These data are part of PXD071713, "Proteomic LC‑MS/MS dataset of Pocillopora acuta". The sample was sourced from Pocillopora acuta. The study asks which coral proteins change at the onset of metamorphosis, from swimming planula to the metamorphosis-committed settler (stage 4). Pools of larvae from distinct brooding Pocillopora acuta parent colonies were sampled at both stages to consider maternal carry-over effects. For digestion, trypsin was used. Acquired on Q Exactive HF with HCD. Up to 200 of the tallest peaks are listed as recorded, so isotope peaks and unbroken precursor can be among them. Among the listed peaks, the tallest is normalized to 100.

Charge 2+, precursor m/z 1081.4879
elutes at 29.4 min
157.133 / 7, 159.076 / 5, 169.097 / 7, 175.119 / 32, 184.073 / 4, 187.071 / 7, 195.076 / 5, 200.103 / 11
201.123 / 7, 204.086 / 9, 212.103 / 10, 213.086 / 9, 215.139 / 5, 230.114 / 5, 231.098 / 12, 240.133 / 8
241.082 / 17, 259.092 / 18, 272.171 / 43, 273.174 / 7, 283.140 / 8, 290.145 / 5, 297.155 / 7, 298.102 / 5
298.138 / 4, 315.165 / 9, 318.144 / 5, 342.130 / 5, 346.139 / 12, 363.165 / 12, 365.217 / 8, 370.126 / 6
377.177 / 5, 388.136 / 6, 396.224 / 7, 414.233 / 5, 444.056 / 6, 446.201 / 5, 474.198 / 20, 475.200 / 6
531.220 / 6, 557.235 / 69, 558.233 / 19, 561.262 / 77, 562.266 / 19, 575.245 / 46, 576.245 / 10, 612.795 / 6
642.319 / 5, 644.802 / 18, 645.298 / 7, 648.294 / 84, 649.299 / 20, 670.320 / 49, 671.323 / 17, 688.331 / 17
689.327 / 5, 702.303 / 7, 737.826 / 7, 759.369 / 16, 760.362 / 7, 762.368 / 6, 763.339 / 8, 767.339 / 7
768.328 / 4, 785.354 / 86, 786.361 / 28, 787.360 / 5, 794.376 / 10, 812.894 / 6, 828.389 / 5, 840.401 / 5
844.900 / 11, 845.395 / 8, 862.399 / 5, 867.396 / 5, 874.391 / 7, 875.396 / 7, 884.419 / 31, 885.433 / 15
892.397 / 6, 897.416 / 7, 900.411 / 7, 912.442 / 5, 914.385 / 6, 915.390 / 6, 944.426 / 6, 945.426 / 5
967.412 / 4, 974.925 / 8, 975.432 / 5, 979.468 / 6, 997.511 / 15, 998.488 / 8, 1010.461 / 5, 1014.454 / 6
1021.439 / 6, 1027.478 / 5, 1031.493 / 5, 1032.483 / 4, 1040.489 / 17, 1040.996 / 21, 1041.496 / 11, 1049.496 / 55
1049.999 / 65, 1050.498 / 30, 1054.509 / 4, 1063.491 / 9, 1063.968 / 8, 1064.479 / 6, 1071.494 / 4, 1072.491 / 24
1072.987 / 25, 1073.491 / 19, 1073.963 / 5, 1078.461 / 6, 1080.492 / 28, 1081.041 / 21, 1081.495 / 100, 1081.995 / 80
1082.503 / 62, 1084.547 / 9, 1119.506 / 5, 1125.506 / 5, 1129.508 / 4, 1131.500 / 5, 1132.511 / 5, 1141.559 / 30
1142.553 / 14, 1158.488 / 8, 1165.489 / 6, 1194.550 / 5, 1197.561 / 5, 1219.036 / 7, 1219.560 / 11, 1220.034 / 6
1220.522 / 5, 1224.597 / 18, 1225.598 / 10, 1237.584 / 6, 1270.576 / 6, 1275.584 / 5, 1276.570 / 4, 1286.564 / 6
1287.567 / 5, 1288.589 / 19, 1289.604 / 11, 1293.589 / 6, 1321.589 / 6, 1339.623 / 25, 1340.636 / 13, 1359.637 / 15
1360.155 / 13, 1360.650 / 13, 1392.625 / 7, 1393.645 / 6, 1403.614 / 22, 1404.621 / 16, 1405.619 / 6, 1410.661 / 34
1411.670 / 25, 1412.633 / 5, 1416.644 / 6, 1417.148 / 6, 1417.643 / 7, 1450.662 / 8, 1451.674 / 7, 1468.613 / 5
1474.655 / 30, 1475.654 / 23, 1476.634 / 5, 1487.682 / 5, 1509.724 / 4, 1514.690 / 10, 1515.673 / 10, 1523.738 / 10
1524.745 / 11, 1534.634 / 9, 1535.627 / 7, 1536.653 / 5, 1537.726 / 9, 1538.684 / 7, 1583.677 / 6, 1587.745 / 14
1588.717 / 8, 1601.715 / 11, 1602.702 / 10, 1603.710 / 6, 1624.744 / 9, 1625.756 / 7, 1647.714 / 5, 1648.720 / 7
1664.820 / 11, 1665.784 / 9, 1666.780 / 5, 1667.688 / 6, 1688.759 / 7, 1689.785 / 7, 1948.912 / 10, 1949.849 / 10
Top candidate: (-17.03)-QYAQTLADM(+15.99)GSLVHSPSSDR (0.90)
Mods: cyclisation to pyroglutamate on the N-terminus and oxidation on M9; Precursor error: -6.2 ppm; Cleavages seen: 16 of 19; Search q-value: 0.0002; From protein: SCP domain-containing protein (pdam_00009152, A0A3M6U8N4); Position in protein: 7-26; Measured neutral mass: 2160.961 Da
Matched peaks:
m/z 175.12: y1
m/z 290.15: y2
m/z 377.18: y3
m/z 561.26: y5
m/z 648.29: y6
m/z 785.35: y7
m/z 884.42: y8
m/z 997.51: y9
m/z 1084.55: y10
m/z 1141.56: y11
m/z 1288.59: y12
m/z 644.80: y12^2+
m/z 1403.61: y13
m/z 702.30: y13^2+
m/z 1474.66: y14
m/z 737.83: y14^2+
m/z 1587.75: y15
m/z 794.38: y15^2+
m/z 844.90: y16^2+
m/z 346.14: b3
m/z 474.20: b4
m/z 575.25: b5
m/z 688.33: b6
m/z 759.37: b7
m/z 874.39: b8
m/z 1021.44: b9
m/z 1078.46: b10
m/z 1165.49: b11
m/z 1514.69: b14
m/z 1601.72: b15
m/z 446.20: y4-H2O
m/z 767.34: y7-H2O
m/z 768.33: y7-NH3
m/z 867.40: y8-NH3
m/z 1224.60: y12-CH4SO
m/z 1270.58: y12-H2O
m/z 1339.62: y13-CH4SO
m/z 1410.66: y14-CH4SO
m/z 1523.74: y15-CH4SO
m/z 812.89: y16-CH4SO^2+
m/z 900.41: y17-NH3^2+
m/z 557.24: b5-H2O
m/z 670.32: b6-H2O
m/z 1014.45: b10-CH4SO
m/z 1359.64: b13-H2O
m/z 1537.73: b15-CH4SO
m/z 318.14: a3
m/z 1049.50: parent-CH4SO^2+
m/z 1072.49: parent-H2O^2+
m/z 1081.50: parent^2+
m/z 159.08: internal AD-CO
m/z 187.07: internal AD
m/z 200.10: internal AQ
m/z 201.12: internal SL
m/z 212.10: internal QT-H2O
m/z 215.14: internal TL
m/z 230.11: internal QT
m/z 363.17: internal YAQ
m/z 414.23: internal AQTL
m/z 475.20: b4 isotope
m/z 558.23: b5-H2O isotope
m/z 562.27: y5 isotope
m/z 576.25: b5 isotope
m/z 649.30: y6 isotope
m/z 671.32: b6-H2O isotope
m/z 786.36: y7 isotope
m/z 787.36: y7 2nd isotope
m/z 845.40: y16^2+ isotope
m/z 875.40: b8 isotope
m/z 1050.00: parent-CH4SO^2+ isotope
m/z 1050.50: parent-CH4SO^2+ 2nd isotope
m/z 1072.99: parent-H2O^2+ isotope
m/z 1073.49: parent-H2O^2+ 2nd isotope
m/z 1082.00: parent^2+ isotope
m/z 1082.50: parent^2+ 2nd isotope
m/z 1142.55: y11 isotope
m/z 1225.60: y12-CH4SO isotope
m/z 1340.64: y13-CH4SO isotope
m/z 1360.65: b13-H2O isotope
m/z 1404.62: y13 isotope
m/z 1405.62: y13 2nd isotope
m/z 1411.67: y14-CH4SO isotope
m/z 1475.65: y14 isotope
m/z 1524.75: y15-CH4SO isotope